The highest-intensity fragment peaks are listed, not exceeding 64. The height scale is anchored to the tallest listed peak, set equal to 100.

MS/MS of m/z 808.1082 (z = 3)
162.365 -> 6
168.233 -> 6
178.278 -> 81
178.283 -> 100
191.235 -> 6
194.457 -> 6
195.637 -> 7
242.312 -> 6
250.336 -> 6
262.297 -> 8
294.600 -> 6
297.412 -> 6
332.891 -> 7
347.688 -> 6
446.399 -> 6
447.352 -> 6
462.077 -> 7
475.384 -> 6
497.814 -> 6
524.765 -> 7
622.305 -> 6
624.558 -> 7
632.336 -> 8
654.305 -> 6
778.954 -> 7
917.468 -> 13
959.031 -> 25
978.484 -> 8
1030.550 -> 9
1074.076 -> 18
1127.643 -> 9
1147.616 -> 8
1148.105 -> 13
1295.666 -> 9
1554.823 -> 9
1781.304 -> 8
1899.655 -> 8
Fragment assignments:
632.34 y6
917.47 y9 +GVE
1030.55 y10 +L
1295.67 y12 +HQ
959.03 y18^2+
1074.08 y20^2+ +TE
1147.62 y21^2+ +F
1127.64 b10
Call: KFTEPVIQALHQLGVEAELSGR [high, 90%]
Mods: none | Precursor mass error: +0.5 ppm | Bond coverage: 7 of 21 | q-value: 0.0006 | Protein match: Lipoate-protein ligase LplJ (lplJ, O07608) | Location: 101-122 | Observed mass: 2421.303 Da

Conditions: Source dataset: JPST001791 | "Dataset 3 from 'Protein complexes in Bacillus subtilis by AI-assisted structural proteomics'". The sample was taken from Bacillus subtilis subsp. subtilis str. 168. Digestion of the proteins employed trypsin. Instrument = Orbitrap Fusion Lumos.